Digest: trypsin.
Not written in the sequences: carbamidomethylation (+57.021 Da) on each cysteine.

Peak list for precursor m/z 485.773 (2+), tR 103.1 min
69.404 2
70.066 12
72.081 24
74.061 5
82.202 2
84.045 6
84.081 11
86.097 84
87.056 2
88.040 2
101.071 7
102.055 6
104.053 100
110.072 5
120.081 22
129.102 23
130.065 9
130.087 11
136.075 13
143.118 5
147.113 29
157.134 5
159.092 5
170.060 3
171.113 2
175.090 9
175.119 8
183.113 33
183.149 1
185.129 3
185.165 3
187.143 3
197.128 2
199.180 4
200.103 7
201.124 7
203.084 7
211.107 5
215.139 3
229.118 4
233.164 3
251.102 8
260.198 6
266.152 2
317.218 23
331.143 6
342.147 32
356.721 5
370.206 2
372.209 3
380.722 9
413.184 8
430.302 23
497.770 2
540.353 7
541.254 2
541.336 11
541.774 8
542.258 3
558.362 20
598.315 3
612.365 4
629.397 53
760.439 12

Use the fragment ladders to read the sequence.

With m/z 485.773 and charge 2+, the precursor has a neutral mass of 969.531 Da.

Stepping through the y ions from the C-terminus, beginning from water plus a proton (19.018):
y1 147.113: +128.095 = K
y2 260.198: +113.085 = L/I
y3 317.218: +57.020 = G
y4 430.302: +113.084 = L/I
y5 558.362: +128.060 = Q
y6 629.397: +71.035 = A
y7 760.439: +131.042 = M
Taking the last y ion from MH+ leaves 210.10 = an unresolved gap

Reading from the N-terminal end, the b series starts at a proton (1.007):
b? 211.107: +210.100 = an unresolved gap
b? 342.147: +131.040 = M
b? 413.184: +71.037 = A

Reading, N- to C-terminus: <210.100>MAQLGLK (unresolved stretches are given as masses). I and L are not distinguished.

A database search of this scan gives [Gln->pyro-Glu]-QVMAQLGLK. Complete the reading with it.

The gap of 210.100 is [Gln->pyro-Glu]-QV, calculated 210.100.
The peptide's calculated mass is 969.532 Da.

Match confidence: firm
Fragment ions: [(72.081, "Imm-V"), (84.045, "a1"), (84.081, "Imm-K-NH3"), (86.097, "Imm-L/I"), (101.071, "Imm-Q"), (104.053, "Imm-M"), (129.102, "y1-H2O"), (130.087, "y1-NH3"), (143.118, "int LG-CO"), (147.113, "y1"), (171.113, "int LG"), (175.090, "int MA-CO"), (183.113, "a2"), (200.103, "int AQ"), (203.084, "int MA"), (211.107, "b2"), (260.198, "y2"), (317.218, "y3"), (331.143, "int MAQ"), (342.147, "b3"), (370.206, "int AQLG"), (372.209, "y7-NH3 2+"), (380.722, "y7 2+"), (413.184, "b4"), (430.302, "y4"), (541.336, "y5-NH3"), (558.362, "y5"), (612.365, "y6-NH3"), (629.397, "y6"), (760.439, "y7")]